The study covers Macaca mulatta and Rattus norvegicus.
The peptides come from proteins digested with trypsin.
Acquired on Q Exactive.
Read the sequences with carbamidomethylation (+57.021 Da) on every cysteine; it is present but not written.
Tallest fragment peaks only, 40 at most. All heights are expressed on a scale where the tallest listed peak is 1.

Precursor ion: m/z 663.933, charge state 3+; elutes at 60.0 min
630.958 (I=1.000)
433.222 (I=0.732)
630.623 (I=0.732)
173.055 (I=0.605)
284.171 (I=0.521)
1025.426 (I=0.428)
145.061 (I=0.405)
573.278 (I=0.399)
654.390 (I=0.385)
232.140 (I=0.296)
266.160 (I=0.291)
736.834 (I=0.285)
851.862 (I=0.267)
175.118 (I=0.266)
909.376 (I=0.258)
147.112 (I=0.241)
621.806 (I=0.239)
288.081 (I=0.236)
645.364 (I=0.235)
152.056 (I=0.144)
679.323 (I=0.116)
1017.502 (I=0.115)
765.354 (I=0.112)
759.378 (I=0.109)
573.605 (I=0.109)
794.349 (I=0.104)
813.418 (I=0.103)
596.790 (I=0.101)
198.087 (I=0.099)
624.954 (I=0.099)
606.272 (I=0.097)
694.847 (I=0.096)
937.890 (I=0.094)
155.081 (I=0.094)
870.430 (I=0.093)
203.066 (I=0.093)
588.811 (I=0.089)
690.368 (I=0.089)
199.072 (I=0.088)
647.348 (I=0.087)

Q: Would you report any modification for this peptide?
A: None to report.

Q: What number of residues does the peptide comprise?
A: Length: 18 residues.

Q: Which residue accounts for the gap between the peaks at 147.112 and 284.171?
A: Delta = 137.059; match: histidine (H) (residue mass 137.059).

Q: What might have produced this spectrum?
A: DGDDDDDDRDSDGLSIHK [99%]

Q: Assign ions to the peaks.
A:
173.055 → b2
284.171 → y2
145.061 → a2
654.390 → y6
266.160 → y2-H2O
736.834 → y13++
851.862 → y15++
909.376 → y16++
147.112 → y1
621.806 → y11++
288.081 → b3
679.323 → y12++
794.349 → y14++
937.890 → y17++

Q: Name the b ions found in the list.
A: b2 and b3.

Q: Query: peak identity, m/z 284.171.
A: At m/z 284.171 the ion is y2, which denotes the last 2 residues (HK), charge 1+.

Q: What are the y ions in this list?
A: y1, y2, y6, y11, y12, y13, y14, y15, y16 and y17.

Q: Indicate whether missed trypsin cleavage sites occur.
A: 1, after R9.